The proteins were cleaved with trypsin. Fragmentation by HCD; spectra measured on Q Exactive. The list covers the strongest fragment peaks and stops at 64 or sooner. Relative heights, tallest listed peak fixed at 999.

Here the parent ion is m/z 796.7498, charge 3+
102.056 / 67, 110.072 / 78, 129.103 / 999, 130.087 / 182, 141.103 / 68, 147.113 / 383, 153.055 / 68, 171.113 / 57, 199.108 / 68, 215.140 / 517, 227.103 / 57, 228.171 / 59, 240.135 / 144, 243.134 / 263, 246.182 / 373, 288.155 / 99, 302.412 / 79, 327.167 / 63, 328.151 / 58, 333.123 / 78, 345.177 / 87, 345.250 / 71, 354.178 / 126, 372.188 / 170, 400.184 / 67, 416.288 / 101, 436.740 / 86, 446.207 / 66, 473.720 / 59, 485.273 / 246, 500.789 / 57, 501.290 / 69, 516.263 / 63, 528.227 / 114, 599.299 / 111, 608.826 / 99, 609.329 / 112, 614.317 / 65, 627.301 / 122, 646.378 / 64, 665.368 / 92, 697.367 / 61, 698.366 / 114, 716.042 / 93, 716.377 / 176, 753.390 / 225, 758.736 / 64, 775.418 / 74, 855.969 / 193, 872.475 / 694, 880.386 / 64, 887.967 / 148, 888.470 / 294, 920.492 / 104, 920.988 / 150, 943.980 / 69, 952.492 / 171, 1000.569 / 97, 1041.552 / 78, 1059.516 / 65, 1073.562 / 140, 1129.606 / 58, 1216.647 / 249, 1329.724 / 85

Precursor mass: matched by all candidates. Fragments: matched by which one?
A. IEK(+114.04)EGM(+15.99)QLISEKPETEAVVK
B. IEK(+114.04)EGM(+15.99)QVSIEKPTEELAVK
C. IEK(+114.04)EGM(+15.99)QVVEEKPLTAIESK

The answer is IEK(+114.04)EGM(+15.99)QLISEKPETEAVVK, option A. Count of matched b and y ions: 23 for A, 9 for B and 8 for C.

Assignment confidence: firm
Interpreted peaks: Imm-E 102.056; y(1)-H2O 129.103; y(1)-NH3 130.087; y(1) 147.113; internal AV 171.113; internal PE-CO 199.108; a(2) 215.140; internal PE 227.103; y(2)-H2O 228.171; b(2) 243.134; y(2) 246.182; b(5)-H2O++ 327.167; internal PET 328.151; internal GM(+15.99)Q 333.123; internal SEK 345.177; y(3) 345.250; internal EK(+114.04)-H2O 354.178; internal EK(+114.04) 372.188; y(4) 416.288; y(8)++ 436.740; internal GM(+15.99)QL 446.207; b(7)++ 473.720; b(3) 485.273; y(9)++ 500.789; y(9)++ M+1 501.290; y(11)++ 608.826; y(11)++ M+1 609.329; b(4) 614.317; internal PETEAV 627.301; y(6) 646.378; y(12)++ 665.368; y(18)+++ 716.042; y(18)+++ M+1 716.377; y(7) 775.418; y(16)-CH4SO++ 855.969; y(8) 872.475; y(16)++ 887.967; y(16)++ M+1 888.470; y(17)-CH4SO++ 920.492; y(17)-CH4SO++ M+1 920.988; y(17)-NH3++ 943.980; y(17)++ 952.492; y(9) 1000.569; y(18)-CH4SO++ 1041.552; b(8) 1059.516; y(18)++ 1073.562; y(10) 1129.606; y(11) 1216.647; y(12) 1329.724